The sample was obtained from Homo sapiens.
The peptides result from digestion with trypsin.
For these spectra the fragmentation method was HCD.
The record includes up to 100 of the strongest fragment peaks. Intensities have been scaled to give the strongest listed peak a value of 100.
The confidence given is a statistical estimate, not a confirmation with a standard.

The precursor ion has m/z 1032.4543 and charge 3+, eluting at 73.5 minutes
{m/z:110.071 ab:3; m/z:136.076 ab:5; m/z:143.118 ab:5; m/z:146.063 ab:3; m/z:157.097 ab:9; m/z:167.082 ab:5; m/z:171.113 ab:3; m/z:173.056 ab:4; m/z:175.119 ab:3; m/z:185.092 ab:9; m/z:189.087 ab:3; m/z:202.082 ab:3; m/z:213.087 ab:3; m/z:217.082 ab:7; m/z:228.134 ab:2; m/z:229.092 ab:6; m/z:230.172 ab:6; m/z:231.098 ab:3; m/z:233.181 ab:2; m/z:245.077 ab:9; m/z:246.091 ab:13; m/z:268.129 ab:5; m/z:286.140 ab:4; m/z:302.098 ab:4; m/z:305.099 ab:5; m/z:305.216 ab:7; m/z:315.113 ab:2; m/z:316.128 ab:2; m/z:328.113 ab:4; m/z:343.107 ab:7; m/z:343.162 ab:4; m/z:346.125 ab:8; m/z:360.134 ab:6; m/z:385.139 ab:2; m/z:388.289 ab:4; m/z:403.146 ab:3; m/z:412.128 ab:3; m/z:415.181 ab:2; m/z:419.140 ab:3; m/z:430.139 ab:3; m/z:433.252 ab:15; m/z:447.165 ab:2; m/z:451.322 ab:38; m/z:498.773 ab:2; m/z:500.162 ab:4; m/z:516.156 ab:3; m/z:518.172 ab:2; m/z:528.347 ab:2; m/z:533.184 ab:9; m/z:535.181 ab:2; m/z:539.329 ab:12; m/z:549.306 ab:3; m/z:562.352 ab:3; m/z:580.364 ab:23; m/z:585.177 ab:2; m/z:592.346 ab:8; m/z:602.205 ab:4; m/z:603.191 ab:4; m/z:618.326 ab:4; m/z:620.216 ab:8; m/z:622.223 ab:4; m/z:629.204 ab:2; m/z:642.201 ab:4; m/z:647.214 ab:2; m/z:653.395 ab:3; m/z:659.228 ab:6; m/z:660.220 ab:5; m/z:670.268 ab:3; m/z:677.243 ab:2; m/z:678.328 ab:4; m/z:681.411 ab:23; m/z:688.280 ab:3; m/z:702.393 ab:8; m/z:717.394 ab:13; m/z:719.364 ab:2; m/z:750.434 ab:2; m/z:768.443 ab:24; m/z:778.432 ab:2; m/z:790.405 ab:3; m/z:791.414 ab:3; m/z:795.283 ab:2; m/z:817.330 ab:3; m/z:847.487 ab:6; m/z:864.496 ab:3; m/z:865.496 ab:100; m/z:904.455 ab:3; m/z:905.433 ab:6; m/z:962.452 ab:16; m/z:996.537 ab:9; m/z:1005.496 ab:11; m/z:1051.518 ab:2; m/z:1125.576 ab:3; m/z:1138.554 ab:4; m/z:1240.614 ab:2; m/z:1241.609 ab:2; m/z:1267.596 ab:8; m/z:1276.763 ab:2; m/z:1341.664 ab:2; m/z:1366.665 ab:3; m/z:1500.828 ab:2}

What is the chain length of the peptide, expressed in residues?
26 amino acid residues.

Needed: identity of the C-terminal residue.
Lysine, written K.

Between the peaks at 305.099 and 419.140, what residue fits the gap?
A residue mass of 114.043, that of asparagine (N), matches the observed gap of 114.041.

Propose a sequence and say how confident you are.
(ac)-MMNNSGYSDAGLGLGDETDEMPSTEK(tmtpro), 99%

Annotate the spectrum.
Y immonium (136.076); internal-GL-CO (143.118); a1+ (146.063); internal-PS-CO (157.097); internal-PS-H2O (167.082); internal-GL (171.113); internal-GD (173.056); internal-PS (185.092); internal-ST (189.087); internal-NS (202.082); internal-ET-H2O (213.087); internal-TD (217.082); internal-GLG (228.134); internal-NN (229.092); internal-ET (231.098); internal-DE (245.077); internal-MN (246.091); internal-LGD (286.140); internal-GDE (302.098); b2+ (305.099); intact tag (305.216); internal-NNS (316.128); internal-DET-H2O (328.113); internal-GLGD (343.162); internal-DET (346.125); internal-MNN (360.134); internal-GDET (403.146); internal-LGDE (415.181); b3+ (419.140); y5++ (433.252); internal-MNNS (447.165); y1+ (451.322); y6++ (498.773); b4-NH3+ (516.156); b4+ (533.184); y2-H2O+ (562.352); y2+ (580.364); b5-H2O+ (602.205); b5-NH3+ (603.191); b5+ (620.216); b6-H2O+ (659.228); b6-NH3+ (660.220); b6+ (677.243); y3+ (681.411); y4-H2O+ (750.434); y4+ (768.443); y5-H2O+ (847.487); y5+ (865.496); y6+ (996.537); y7+ (1125.576); y8+ (1240.614); y8+ isotope (1241.609); y9+ (1341.664)

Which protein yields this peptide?
Filamin-C (FLNC, Q14315), residues 1 to 26.